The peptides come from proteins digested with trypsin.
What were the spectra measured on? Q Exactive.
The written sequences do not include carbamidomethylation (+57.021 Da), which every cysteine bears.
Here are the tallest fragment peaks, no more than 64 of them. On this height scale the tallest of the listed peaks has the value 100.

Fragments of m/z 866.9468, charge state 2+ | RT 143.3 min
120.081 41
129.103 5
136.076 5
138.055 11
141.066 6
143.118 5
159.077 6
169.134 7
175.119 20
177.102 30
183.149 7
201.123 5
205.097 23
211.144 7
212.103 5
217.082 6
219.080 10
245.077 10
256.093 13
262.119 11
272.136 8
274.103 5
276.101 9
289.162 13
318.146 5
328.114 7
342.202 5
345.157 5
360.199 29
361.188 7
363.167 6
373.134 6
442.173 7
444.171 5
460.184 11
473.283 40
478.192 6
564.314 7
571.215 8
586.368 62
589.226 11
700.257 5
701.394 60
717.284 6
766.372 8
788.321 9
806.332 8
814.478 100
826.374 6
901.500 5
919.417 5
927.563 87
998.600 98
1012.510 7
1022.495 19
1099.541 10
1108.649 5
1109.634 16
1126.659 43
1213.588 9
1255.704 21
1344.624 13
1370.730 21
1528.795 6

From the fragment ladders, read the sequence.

The precursor ion (m/z 866.9468, charge 2+) has a neutral mass of 1731.879 Da.

From a start of water plus a proton (19.018), the y ions read from the C-terminal end:
y1 175.119: +156.101 = R
y2 289.162: +114.043 = N
y3 360.199: +71.037 = A
y4 473.283: +113.084 = L/I
y5 586.368: +113.085 = L/I
y6 701.394: +115.026 = D
y7 814.478: +113.084 = L/I
y8 927.563: +113.085 = L/I
y9 998.600: +71.037 = A
y10 1126.659: +128.059 = Q
y11 1255.704: +129.045 = E
y12 1370.730: +115.026 = D
y14 1528.795: +158.065 = a gap (could be A + S, or G + T, in either order)
Delta mass, final y ion to intact peptide (MH+): 204.09 = a gap (could be F + G, in either order)

b series, read from the N-terminus, beginning at a proton (1.007):
b2 205.097: +204.090 = a gap (could be F + G, in either order)
b3 262.119: +57.022 = G
b4 363.167: +101.048 = T
b5 478.192: +115.025 = D
b ion 806.332: +328.140 = an unassigned stretch
b ion 919.417: +113.085 = L/I

The steps fix [204.090]GTDEQALLDLLANR, where a mass stands for residues that they leave open. Read L as L or I.

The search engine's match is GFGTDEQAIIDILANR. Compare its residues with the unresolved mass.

GF weighs 204.090, for the gap of 204.090.
The peptide's calculated mass is 1731.879 Da.

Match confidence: 99%
Fragment assignments:
120.08 imm F
141.07 int. GT-H2O
159.08 int. GT
175.12 y1
177.10 a2
205.10 b2
217.08 int. TD
245.08 int. DE
256.09 int. GTD-H2O
262.12 b3
272.14 y2-NH3
274.10 int. GTD
289.16 y2
342.20 int. IID
345.16 b4-H2O
360.20 y3
363.17 b4
373.13 int. DEQ
444.17 int. DEQA
460.18 b5-H2O
473.28 y4
478.19 b5
586.37 y5
589.23 b6-H2O
701.39 y6
717.28 b7-H2O
788.32 b8-H2O
806.33 b8
814.48 y7
919.42 b9
927.56 y8
998.60 y9
1108.65 y10-H2O
1109.63 y10-NH3
1126.66 y10
1255.70 y11
1370.73 y12
1528.80 y14